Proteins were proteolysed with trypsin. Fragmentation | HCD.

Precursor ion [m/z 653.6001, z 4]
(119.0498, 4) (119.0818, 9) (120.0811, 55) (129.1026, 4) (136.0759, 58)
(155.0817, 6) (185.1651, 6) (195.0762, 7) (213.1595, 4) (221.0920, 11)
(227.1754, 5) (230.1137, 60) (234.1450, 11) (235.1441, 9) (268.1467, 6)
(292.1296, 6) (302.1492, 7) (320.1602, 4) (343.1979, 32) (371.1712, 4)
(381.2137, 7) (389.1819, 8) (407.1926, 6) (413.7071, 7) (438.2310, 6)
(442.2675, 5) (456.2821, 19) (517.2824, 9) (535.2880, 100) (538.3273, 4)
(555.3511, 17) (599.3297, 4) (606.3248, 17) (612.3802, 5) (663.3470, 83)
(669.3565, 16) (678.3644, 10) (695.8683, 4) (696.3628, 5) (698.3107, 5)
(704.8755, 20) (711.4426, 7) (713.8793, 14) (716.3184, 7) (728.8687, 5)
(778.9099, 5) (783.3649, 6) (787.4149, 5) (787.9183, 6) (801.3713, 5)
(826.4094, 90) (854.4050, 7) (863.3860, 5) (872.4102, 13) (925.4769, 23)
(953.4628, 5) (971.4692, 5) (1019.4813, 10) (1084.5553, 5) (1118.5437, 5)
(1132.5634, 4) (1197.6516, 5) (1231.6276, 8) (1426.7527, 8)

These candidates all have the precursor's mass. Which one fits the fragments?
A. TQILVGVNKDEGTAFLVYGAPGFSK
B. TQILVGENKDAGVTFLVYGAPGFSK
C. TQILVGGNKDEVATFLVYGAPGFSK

A, peptide TQILVGVNKDEGTAFLVYGAPGFSK. Series b and y, matched ions: 21 for A, 18 for B and 18 for C.

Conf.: confident, 99%
Labelled peaks: y2 (234.1450) | y3 (381.2137) | y4 (438.2310) | y5 (535.2880) | y5^2+ (268.1467) | y6 (606.3248) | y7 (663.3470) | y8 (826.4094) | y8^2+ (413.7071) | y9 (925.4769) | b2 (230.1137) | b3 (343.1979) | b4 (456.2821) | b5 (555.3511) | b7 (711.4426) | b11 (1197.6516) | b11^2+ (599.3297) | b13^2+ (678.3644) | b14 (1426.7527) | b14^2+ (713.8793) | b15^2+ (787.4149) | y1-H2O (129.1026) | y5-H2O (517.2824) | b5-NH3 (538.3273) | b13-H2O^2+ (669.3565) | b14-H2O^2+ (704.8755) | internal-PG (155.0817) | internal-LV-CO (185.1651) | internal-LV (213.1595) | internal-YG (221.0920) | internal-IL (227.1754) | internal-YGA (292.1296) | internal-PGF (302.1492) | internal-TAF (320.1602) | internal-YGAP (389.1819) | imm(F) (120.0811) | imm(Y) (136.0759) | b15^2+ 13C (787.9183)